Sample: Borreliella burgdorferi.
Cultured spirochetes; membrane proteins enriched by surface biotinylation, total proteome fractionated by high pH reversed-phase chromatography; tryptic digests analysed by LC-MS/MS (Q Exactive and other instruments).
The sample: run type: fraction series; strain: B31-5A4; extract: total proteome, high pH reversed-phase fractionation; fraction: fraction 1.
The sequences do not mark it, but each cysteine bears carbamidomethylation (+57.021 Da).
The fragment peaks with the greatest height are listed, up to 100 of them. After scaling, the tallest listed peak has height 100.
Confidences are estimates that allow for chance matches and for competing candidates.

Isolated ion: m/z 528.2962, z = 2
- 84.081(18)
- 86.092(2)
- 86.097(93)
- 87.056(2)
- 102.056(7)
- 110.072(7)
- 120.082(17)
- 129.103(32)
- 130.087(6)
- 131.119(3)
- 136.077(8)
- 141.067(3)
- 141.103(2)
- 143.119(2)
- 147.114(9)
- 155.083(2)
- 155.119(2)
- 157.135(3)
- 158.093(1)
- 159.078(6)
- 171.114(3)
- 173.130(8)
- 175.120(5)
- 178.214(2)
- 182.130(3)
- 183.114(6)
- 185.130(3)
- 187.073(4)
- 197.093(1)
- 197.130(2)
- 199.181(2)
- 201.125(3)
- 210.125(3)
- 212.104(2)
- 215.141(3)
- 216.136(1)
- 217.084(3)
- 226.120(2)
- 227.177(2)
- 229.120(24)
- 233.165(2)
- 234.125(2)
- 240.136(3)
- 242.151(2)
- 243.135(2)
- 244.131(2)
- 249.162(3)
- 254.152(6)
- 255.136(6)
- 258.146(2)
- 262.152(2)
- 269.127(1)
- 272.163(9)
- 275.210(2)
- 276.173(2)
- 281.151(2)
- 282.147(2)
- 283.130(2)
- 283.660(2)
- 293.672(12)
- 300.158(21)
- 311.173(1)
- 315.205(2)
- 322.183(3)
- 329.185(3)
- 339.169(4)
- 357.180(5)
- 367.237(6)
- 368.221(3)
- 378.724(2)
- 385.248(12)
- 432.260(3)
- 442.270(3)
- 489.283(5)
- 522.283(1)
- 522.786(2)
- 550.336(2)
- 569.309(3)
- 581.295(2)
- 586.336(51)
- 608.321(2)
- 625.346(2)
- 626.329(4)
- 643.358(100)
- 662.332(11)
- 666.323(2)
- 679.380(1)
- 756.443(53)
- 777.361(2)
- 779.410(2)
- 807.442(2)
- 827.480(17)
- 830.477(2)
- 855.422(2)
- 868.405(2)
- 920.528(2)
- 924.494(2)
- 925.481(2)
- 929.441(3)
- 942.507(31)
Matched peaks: y1 = 175.120, y2 = 262.152, y4 = 432.260, y5 = 489.283, y6 = 586.336, y6²⁺ = 293.672, y7 = 643.358, y7²⁺ = 322.183, y8 = 756.443, y8²⁺ = 378.724, y9 = 827.480, y10 = 942.507, b2 = 229.120, b3 = 300.158, y1-NH3 = 158.093, y6-NH3 = 569.309, y7-H2O = 625.346, y7-NH3 = 626.329, y10-H2O = 924.494, y10-NH3 = 925.481, b3-H2O = 282.147, b3-NH3 = 283.130, a2 = 201.125, a3 = 272.163, int(LG-CO) = 143.119, int(GP) = 155.083, int(AL-CO) = 157.135, int(N(deam)A-CO) = 159.078, int(LG) = 171.114, int(AL) = 185.130, int(N(deam)A) = 187.073, int(GPG) = 212.104, int(GLS-H2O) = 240.136, int(ALG) = 242.151, int(GLS) = 258.146, int(GPGG) = 269.127, int(N(deam)ALG) = 357.180, imm(L/I) = 86.097
Putative peptide: LN(deam)ALGPGGLSR (99%)
Monoisotopic mass: 1054.5771 Da; Bond coverage: 9 of 10; Precursor neutral mass: 1054.578 Da; Residues whose order the peaks leave open: G8-L9